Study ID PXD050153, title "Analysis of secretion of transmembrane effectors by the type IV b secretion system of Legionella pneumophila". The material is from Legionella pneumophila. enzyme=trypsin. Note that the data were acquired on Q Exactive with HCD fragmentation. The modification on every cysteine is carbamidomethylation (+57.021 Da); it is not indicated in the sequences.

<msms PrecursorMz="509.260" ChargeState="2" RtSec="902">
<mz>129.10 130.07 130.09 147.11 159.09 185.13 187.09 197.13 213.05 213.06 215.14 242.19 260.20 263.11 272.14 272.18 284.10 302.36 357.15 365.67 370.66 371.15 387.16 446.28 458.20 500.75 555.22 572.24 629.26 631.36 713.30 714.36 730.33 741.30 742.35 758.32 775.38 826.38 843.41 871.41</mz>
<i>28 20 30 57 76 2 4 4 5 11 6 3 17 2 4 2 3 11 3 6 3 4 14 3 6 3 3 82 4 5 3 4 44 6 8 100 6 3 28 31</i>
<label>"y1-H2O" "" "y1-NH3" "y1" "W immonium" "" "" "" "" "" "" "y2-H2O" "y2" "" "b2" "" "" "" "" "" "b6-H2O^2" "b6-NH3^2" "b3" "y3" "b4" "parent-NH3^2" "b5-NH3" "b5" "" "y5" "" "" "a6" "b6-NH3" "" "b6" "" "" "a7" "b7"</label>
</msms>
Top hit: RDDANWIK 0.99
Elemental formula: C44H68N14O14
Theoretical neutral mass: 1016.5039 Da
Share of listed intensity explained: 84%
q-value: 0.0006
Protein's organism: Legionella pneumophila
Observed mass: 1016.505 Da